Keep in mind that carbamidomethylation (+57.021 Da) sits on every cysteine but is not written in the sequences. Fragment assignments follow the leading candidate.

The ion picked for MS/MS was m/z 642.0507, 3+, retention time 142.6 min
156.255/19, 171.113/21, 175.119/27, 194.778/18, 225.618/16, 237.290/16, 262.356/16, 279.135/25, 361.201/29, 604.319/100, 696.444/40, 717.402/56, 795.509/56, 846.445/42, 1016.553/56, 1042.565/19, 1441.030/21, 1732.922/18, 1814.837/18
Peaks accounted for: 171.113 (int(LG)), 175.119 (y1), 361.201 (y2), 604.319 (y5), 696.444 (b8), 717.402 (y6), 795.509 (b9), 846.445 (y7), 1016.553 (y9)
Peptide call: KLGVIGAGVIGLELGSVWR (0.90)
Mods: none
Elemental formula: C89H150N24O23
Explained intensity: 70%
Bonds covered: 8 of 18
Order not shown by the fragments: K1-G8, G11-L12, G15-V17

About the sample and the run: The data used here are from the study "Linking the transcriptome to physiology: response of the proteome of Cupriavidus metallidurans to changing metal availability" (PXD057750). The sample analysed here came from Cupriavidus metallidurans CH34. Conditions of this sample: medium: Tris-buffered mineral salt medium with sodium gluconate. The enzyme used for digestion was trypsin. Instrument and fragmentation method: Orbitrap Exploris 480, HCD.